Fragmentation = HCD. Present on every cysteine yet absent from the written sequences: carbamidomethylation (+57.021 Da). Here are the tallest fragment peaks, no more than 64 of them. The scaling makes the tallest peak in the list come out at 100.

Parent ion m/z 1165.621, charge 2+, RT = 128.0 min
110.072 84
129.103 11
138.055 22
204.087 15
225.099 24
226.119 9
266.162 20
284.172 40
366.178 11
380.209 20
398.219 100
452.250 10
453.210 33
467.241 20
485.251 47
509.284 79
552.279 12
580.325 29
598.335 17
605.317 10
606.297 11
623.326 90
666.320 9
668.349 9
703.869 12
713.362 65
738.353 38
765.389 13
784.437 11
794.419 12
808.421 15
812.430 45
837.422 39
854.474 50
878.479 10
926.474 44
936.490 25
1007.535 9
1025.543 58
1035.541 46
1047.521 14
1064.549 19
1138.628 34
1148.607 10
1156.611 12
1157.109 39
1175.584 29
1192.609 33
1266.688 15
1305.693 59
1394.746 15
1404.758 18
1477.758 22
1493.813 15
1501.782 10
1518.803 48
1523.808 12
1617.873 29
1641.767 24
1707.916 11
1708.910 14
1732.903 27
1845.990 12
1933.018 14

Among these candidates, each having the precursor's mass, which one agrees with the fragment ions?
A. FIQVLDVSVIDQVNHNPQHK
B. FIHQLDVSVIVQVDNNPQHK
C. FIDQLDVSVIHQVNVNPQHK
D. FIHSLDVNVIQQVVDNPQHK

The answer is FIHSLDVNVIQQVVDNPQHK, option D. Compare the matched b and y ions: 5 for A, 8 for B, 5 for C and 28 for D.

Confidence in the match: secure, 99%
Identified fragments: {"110.07": "imm(H)", "129.10": "y(1)-H2O", "225.10": "internal HS", "226.12": "internal PQ", "266.16": "y(2)-H2O", "284.17": "y(2)", "380.21": "b(3)-H2O", "398.22": "b(3)", "453.21": "internal HSLD", "467.24": "b(4)-H2O", "485.25": "b(4)", "509.28": "y(4)", "580.33": "b(5)-H2O", "598.34": "b(5)", "606.30": "y(5)-NH3", "623.33": "y(5)", "713.36": "b(6)", "738.35": "y(6)", "784.44": "a(7)", "794.42": "b(7)-H2O", "812.43": "b(7)", "837.42": "y(7)", "926.47": "b(8)", "936.49": "y(8)", "1007.54": "b(9)-H2O", "1025.54": "b(9)", "1035.54": "y(18)^2", "1047.52": "y(9)-NH3", "1064.55": "y(9)", "1138.63": "b(10)", "1156.61": "prec-H2O^2", "1157.11": "prec-NH3^2", "1175.58": "y(10)-NH3", "1192.61": "y(10)", "1266.69": "b(11)", "1305.69": "y(11)", "1394.75": "b(12)", "1404.76": "y(12)", "1493.81": "b(13)", "1501.78": "y(13)-NH3", "1518.80": "y(13)", "1617.87": "y(14)", "1707.92": "b(15)", "1708.91": "b(15) isotope", "1732.90": "y(15)", "1845.99": "y(16)", "1933.02": "y(17)"}